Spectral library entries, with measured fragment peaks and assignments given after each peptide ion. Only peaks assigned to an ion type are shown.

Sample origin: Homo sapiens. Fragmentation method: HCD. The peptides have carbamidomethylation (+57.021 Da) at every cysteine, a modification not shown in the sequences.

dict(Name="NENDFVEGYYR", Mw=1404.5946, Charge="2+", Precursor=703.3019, mz=np.array([687.3089, 786.3738, 558.2670, 1162.5105, 933.4438, 216.0981, 1048.4749, 244.0927, 226.0819, 175.1185, 473.1593, 120.0806, 338.1820, 669.3018, 1145.4813, 136.0755, 456.1351, 321.1566, 341.1071, 358.1346, 227.0654]), int=np.array([100, 67, 59, 56, 47, 38, 35, 32, 26, 19, 17, 15, 14, 11, 11, 7, 6, 6, 6, 5, 5]), label=["y5", "y6", "y4", "y9", "y7", "a2", "y8", "b2", "b2-H2O", "y1", "b4", "F immonium", "y2", "y5-H2O", "y9-NH3", "Y immonium", "b4-NH3", "y2-NH3", "b3-NH3", "b3", "b2-NH3"])
Probability: 0.99

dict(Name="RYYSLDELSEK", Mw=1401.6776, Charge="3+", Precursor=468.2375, mz=np.array([570.2725, 720.3472, 552.2617, 363.1906, 476.2748, 483.2379, 605.3197, 245.0785, 798.3854, 683.3588, 136.0768, 542.2753, 655.3605, 147.1140, 129.1035, 217.0838, 276.1569, 320.1754, 258.1476, 455.2454, 587.3078, 702.3376, 927.4260, 130.0879, 358.1642, 173.1302, 345.1796, 458.2638, 833.4324, 229.1215, 201.1254, 199.0734, 292.1790, 445.1978, 189.0882, 183.1147]), int=np.array([100, 70, 58, 53, 40, 38, 36, 27, 24, 20, 19, 19, 18, 18, 17, 16, 15, 14, 14, 14, 13, 10, 10, 9, 9, 7, 4, 4, 4, 4, 3, 3, 3, 3, 3, 2]), label=["b4", "y6", "b4-H2O", "y3", "y4", "b3", "y5", "int(DE)", "b6", "b5", "Y immonium", "a4", "a5", "y1", "y1-H2O", "int(SE)", "y2", "b2", "y2-H2O", "a3", "y5-H2O", "y6-H2O", "b7", "y1-NH3", "int(LDE)", "int(SL-CO)", "y3-H2O", "y4-H2O", "y7", "int(LD)", "int(SL)", "int(SE-H2O)", "a2", "int(SLDE)", "int(SE-CO)", "int(SL-H2O)"])
Probability: 0.99

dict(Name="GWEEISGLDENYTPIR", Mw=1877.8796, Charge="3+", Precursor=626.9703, mz=np.array([385.2576, 486.3069, 244.1097, 649.3705, 763.4135, 216.1146, 1007.4861, 259.0936, 136.0765, 175.1201, 892.4547, 502.1963, 159.0927, 990.4612, 1264.6246, 245.0782, 875.4326, 373.1527, 615.2850, 258.1465, 193.1329, 746.3934, 241.0828, 368.2305, 171.1139, 143.1187, 183.1503, 201.1245, 217.0826, 286.1420, 229.1200, 372.1791, 587.2869, 354.1680, 359.1214, 445.1753, 1247.5985, 759.3334, 211.1454, 231.0986, 173.1292, 288.2050]), int=np.array([100, 79, 77, 54, 49, 44, 34, 31, 30, 26, 24, 24, 21, 17, 15, 14, 14, 12, 12, 11, 10, 10, 9, 9, 7, 7, 7, 7, 6, 6, 6, 6, 6, 6, 6, 6, 5, 5, 5, 5, 5, 5]), label=["y3", "y4", "b2", "y5", "y6", "a2", "y8", "int(EE)", "Y immonium", "y1", "y7", "b4", "W immonium", "y8-NH3", "y11", "int(DE)", "y7-NH3", "b3", "b5", "int(ISG)", "y3(2+)", "y6-NH3", "int(EE-H2O)", "y3-NH3", "int(GL)", "int(GL-CO)", "int(PI-CO)", "int(IS)", "int(DE-CO)", "int(GLD)", "int(LD)", "int(EEI)", "a5", "int(EEI-H2O)", "int(DEN)", "int(WEE)", "y11-NH3", "b7", "int(PI)", "int(EE-CO)", "int(IS-CO)", "y2"])
Probability: 0.99

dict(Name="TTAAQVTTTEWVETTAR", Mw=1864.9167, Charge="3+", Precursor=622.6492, mz=np.array([577.2968, 159.0923, 676.3644, 448.2540, 862.4457, 185.0932, 175.1199, 559.2825, 203.1039, 347.2055, 246.1564, 256.1299, 213.0881, 175.1077, 201.1242, 271.1405, 572.3053, 655.3406, 200.1034, 173.0926, 231.0977, 991.4887, 473.2353, 431.2258, 183.1131, 554.2939, 345.1795, 423.2116, 115.0874, 143.0817]), int=np.array([100, 50, 48, 46, 38, 26, 17, 17, 14, 13, 11, 10, 9, 8, 8, 8, 8, 7, 6, 3, 3, 3, 3, 3, 3, 3, 3, 2, 2, 2]), label=["y5", "W immonium", "y6", "y4", "y7", "b2-H2O", "y1", "y5-H2O", "b2", "y3", "y2", "b3-H2O", "int(TE-H2O)", "a2", "int(VT)", "int(AAQ)", "b6", "b7-H2O", "int(AQ)", "int(TA)", "int(TE)", "y8", "b5", "y4-NH3", "int(VT-H2O)", "b6-H2O", "b4", "y7-NH3(2+)", "int(AA-CO)", "int(AA)"])
Probability: 0.99